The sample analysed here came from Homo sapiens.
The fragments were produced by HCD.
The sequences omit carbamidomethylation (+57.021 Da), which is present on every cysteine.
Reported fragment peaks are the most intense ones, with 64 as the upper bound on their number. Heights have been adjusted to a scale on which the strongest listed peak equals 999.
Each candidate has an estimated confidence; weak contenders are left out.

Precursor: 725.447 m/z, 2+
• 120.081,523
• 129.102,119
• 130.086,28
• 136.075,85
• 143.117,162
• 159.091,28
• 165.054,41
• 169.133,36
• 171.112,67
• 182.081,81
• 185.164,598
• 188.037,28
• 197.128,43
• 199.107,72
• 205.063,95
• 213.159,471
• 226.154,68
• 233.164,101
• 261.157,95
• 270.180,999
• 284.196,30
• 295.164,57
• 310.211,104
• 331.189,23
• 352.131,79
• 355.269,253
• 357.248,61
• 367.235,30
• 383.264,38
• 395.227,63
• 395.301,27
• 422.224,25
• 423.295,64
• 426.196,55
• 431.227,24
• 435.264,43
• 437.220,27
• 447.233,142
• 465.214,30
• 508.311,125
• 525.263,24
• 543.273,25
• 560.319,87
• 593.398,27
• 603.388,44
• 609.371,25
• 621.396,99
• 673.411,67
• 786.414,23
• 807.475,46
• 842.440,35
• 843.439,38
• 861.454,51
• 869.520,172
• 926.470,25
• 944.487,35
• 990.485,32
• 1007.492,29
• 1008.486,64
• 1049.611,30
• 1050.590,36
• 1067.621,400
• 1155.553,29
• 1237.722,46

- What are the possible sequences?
  VIGIPTPVLIWNK
Confidence: very strong, 99%
Other possibilities: none

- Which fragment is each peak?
  y2 at 261.157, y3 at 447.233, y4 at 560.319, y7 at 869.520, y7²⁺ at 435.264, y9 at 1067.621, y11 at 1237.722, b2 at 213.159, b3 at 270.180, b4 at 383.264, y1-H2O at 129.102, y1-NH3 at 130.086, y9-H2O at 1049.611, y9-NH3 at 1050.590, a2 at 185.164, a4 at 355.269, int(IG-CO) at 143.117, int(PV-CO) at 169.133, int(IG) at 171.112, int(PV) at 197.128, int(PT) at 199.107, int(IGI) at 284.196, int(PVL) at 310.211, int(PTPV) at 395.227, int(PVLI) at 423.295, int(PTPVL) at 508.311, int(PVLIW) at 609.371, int(PTPVLI) at 621.396, immonium W at 159.091

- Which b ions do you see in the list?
  b2, b3 and b4.